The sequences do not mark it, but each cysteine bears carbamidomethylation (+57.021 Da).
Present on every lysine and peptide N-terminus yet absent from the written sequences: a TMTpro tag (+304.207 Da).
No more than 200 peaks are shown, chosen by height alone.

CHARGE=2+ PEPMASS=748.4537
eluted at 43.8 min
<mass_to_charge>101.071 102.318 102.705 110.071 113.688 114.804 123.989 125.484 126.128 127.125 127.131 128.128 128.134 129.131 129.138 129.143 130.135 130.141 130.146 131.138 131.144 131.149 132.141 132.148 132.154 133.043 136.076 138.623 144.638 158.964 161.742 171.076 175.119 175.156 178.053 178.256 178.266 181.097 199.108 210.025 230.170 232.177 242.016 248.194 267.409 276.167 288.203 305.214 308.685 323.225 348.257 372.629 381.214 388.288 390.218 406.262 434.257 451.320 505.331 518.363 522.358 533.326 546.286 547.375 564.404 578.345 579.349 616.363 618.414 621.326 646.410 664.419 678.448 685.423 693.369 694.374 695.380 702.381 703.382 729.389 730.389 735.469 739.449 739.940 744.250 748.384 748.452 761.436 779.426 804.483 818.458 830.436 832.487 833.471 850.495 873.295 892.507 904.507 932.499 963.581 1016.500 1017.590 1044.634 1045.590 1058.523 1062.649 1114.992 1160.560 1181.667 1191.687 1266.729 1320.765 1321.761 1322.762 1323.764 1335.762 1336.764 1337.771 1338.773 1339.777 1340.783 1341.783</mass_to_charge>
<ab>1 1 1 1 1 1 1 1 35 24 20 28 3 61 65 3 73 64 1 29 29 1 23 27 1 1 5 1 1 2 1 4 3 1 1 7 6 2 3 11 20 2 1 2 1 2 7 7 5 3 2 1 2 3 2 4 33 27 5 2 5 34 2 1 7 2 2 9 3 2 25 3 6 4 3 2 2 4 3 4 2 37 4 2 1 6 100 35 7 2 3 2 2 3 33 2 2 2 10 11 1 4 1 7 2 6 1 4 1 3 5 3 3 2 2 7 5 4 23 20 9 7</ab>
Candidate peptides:
#1 EVIN[+0.9840]GNIK	0.99
Modifications: deamidation on N4 | Precursor error: +1.7 ppm | Share of listed intensity explained: 76% | Protein match: Eukaryotic translation initiation factor 3 subunit G (Eif3g, Q9Z1D1) | Residues: 58-65 | Protein's organism: Mus musculus | Neutral mass: 1494.893 Da
Ions assigned: reporter at 126.13; reporter at 127.13; reporter at 127.13; reporter at 128.13; reporter at 128.13; reporter at 129.13; reporter at 129.14; reporter at 129.14; reporter at 130.14; reporter at 130.14; reporter at 130.15; reporter at 131.14; reporter at 131.14; reporter at 131.15; reporter at 132.14; reporter at 132.15; reporter at 132.15; whole tag at 305.21; a1 at 406.26; b1 at 434.26; y1 at 451.32; a2 at 505.33; b2 at 533.33; y2-NH3 at 547.38; y2 at 564.40; a3 at 618.41; b3 at 646.41; y3 at 678.45; y4 at 735.47; precursor-H2O²⁺ at 739.45; precursor-NH3²⁺ at 739.94; precursor²⁺ at 748.45; b4 at 761.44; b5 at 818.46; y5-NH3 at 833.47; y5 at 850.50; a6 at 904.51; b6 at 932.50; y6 at 963.58; a7 at 1017.59; b7 at 1045.59; y7 at 1062.65

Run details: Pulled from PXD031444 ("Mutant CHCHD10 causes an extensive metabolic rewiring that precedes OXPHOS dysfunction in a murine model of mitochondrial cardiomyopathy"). The sample was prepared from Mus musculus. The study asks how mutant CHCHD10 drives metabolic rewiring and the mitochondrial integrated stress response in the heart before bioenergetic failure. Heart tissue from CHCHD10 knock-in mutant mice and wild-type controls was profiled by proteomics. Proteolysis was carried out with trypsin. Tandem mass spectra were obtained on Orbitrap Fusion Lumos by means of HCD fragmentation.